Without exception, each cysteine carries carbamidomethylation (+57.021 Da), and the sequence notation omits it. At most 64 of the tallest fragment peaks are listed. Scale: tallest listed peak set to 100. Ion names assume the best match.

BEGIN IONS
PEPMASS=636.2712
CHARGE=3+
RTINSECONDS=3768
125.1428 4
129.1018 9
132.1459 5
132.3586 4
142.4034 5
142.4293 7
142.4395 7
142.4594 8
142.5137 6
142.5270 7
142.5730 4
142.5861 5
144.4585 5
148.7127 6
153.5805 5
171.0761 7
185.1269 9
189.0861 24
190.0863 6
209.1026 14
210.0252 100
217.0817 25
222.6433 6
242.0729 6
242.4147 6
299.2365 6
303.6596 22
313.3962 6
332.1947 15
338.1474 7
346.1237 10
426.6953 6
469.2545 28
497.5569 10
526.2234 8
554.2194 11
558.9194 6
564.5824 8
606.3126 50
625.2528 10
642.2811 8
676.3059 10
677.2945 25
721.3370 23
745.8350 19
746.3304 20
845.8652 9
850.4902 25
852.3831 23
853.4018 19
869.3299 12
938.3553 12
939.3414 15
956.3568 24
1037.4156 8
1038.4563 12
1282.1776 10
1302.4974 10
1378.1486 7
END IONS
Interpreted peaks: 185.13 -> y1 | 189.09 -> a2 | 209.10 -> int. AH | 217.08 -> b2 | 303.66 -> y4++ | 332.19 -> y2 | 338.15 -> int. EAH | 346.12 -> b3 | 426.70 -> y6++ | 469.25 -> y3 | 526.22 -> a5 | 554.22 -> b5 | 606.31 -> y4 | 625.25 -> b6 | 677.29 -> y11++ | 721.34 -> y5 | 845.87 -> y14++ | 852.38 -> y6 | 869.33 -> b8 | 938.36 -> b9-H2O | 956.36 -> b9 | 1037.42 -> b10-H2O
Putative peptide: SEEAHAEDSVMDHHFR[Label:13C(6)15N(4)], near certain
Formula: C72[13C]6H113N21[15N]4O29S
Monoisotopic mass: 1905.7939 Da
Precursor error: -1.1 ppm
Intensity explained: 48%
Backbone bonds with an ion: 12 of 15
Protein: SERPINE1 mRNA-binding protein 1 (SERBP1, Q8NC51)
Protein positions: 330-345
Species: Homo sapiens

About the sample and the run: The origin of the sample is Homo sapiens. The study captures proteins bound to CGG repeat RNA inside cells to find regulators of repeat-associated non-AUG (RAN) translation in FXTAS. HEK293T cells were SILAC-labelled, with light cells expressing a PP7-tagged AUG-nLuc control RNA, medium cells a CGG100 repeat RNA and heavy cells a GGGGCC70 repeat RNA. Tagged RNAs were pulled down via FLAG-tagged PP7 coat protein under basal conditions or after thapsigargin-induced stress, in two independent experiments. The sample: strain: HEK293T; material: cells; extract: FLAG pull-down of PP7-tagged RNA. The digest was prepared with trypsin. Spectra were acquired by HCD fragmentation; the instrument was Orbitrap Fusion.